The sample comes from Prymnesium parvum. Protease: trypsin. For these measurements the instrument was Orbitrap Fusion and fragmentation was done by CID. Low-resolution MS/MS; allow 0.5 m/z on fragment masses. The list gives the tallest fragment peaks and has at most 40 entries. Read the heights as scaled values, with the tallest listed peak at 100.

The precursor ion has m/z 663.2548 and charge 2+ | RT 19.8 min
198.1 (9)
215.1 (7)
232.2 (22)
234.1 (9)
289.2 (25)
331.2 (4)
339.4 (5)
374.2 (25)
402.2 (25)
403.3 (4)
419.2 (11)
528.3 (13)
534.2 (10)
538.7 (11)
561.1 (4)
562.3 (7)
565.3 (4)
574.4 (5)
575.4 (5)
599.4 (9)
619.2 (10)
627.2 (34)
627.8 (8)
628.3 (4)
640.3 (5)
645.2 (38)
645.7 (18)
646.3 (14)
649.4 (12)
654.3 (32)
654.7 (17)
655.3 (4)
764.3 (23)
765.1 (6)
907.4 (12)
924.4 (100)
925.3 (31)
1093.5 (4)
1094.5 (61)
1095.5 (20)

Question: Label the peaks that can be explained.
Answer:
* 215.1 = b_2-NH3
* 232.2 = b_2
* 234.1 = y_2
* 289.2 = b_3
* 374.2 = a_4
* 402.2 = b_4
* 403.3 = b_4 iso1
* 419.2 = y_4
* 534.2 = y_5 or a_5
* 562.3 = b_5
* 627.8 = y_11^2
* 649.4 = y_6
* 654.3 = precursor-H2O^2
* 764.3 = y_7
* 765.1 = y_7 iso1
* 907.4 = b_8
* 924.4 = y_8
* 925.3 = y_8 iso1
* 1094.5 = y_10
* 1095.5 = y_10 iso1

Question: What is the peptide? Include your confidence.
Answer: AC[Carbamidomethyl]GIC[Carbamidomethyl]DDDGQSK
Confidence: high, 99%
Also possible: none close

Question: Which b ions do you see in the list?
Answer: b2, b3, b4, b5 and b8.

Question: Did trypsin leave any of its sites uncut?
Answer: No missed cleavages.

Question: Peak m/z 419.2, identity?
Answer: Assignment for m/z 419.2: y_4, i.e. the last 4 residues (GQSK), charge 1+.